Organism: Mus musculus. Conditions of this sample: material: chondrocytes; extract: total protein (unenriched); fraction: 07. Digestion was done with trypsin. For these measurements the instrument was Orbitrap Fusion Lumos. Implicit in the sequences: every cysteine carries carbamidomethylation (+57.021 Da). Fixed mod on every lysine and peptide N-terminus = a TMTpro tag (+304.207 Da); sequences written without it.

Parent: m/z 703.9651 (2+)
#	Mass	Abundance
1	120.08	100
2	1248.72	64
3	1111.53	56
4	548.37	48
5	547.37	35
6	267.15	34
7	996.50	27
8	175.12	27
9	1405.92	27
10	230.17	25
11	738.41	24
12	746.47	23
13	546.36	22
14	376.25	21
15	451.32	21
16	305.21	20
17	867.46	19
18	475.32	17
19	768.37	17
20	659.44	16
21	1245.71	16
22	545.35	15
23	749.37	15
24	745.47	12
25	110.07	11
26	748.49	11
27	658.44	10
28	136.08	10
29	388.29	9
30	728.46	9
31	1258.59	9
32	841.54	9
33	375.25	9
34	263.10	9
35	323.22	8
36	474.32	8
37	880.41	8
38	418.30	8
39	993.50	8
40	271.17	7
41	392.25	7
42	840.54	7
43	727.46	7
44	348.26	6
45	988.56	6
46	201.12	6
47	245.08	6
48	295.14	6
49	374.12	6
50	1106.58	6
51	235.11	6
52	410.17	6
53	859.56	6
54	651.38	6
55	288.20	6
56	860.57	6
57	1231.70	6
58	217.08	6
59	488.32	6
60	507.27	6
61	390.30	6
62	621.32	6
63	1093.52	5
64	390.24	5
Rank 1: AVAISLPK
Reliability: 0.99
Elemental formula: C53[13C]14H117N11[15N]4O16 | Matched intensity: 23% | Cleavages seen: 7 of 7 | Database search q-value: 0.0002 | Protein match: Serpin H1 (Serpinh1, P19324) | Protein positions: 300-307
Matched peaks:
548.37: y2
746.47: b5
546.36: b3
376.25: b1
451.32: y1
305.21: whole tag
475.32: b2
659.44: b4
748.49: y4
728.46: b5-H2O
841.54: b6-H2O
348.26: a1
859.56: b6